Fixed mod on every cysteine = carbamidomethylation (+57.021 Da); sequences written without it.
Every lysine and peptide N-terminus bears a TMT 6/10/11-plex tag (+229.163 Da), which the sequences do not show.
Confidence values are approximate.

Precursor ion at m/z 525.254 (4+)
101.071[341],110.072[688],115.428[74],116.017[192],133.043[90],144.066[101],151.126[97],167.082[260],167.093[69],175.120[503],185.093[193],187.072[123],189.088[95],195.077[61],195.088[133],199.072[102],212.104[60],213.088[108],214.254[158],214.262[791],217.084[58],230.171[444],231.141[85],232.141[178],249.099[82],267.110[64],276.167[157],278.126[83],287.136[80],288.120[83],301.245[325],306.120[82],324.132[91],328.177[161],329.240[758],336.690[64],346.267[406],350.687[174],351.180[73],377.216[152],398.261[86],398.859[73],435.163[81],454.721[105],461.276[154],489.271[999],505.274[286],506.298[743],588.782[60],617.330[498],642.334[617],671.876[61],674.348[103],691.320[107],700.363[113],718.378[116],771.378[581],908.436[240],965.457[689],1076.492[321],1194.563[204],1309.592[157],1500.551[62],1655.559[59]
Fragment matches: y1 (175.120); y2 (276.167); y3 (377.216); y4 (505.274); y5 (642.334); y6 (771.378); y7 (908.436); y7++ (454.721); y8 (965.457); y10 (1194.563); y10+++ (398.859); y11 (1309.592); b1 (329.240); b2 (489.271); b3 (617.330); b4 (718.378); y9-NH3 (1076.492); y10-H2O++ (588.782); b4-H2O (700.363); a1 (301.245); a2 (461.276); int. GH-CO (167.093); int. AD (187.072); int. DT-CO (189.088); int. GH (195.088); int. DT-H2O (199.072); int. DT (217.084); int. HE-H2O (249.099); int. HE (267.110); int. TQG (287.136); int. TAD (288.120); int. GHE-H2O (306.120); int. GHE (324.132); Imm-Q (101.071); Imm-H (110.072); Imm-C(cam) (133.043); whole tag (230.171)
Possible sequences:
#1 VCQTADTQGHEHQTTR (prob. 0.99)
Formula: C81[13C]4H137N28[15N]O31S
Calculated monoisotopic mass: 2096.9861 Da
Matched intensity: 68%
Taxon: Homo sapiens
Order not shown by the fragments: T7-Q8

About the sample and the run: The specimen is from Homo sapiens. The sample: strain: iPSC line with NKX2-1 GFP and SFTPC tdTomato reporters; material: iPSC-derived alveolar epithelial type 2 cells; genotype: doxycycline-inducible KRAS G12D in AAVS1; extract: whole proteome; tmt mix: doxycycline vs vehicle. The sample was digested using trypsin. MS used: Q Exactive HF-X. Fragment m/z values are singly charged equivalents where a charge could be assigned, and as recorded otherwise.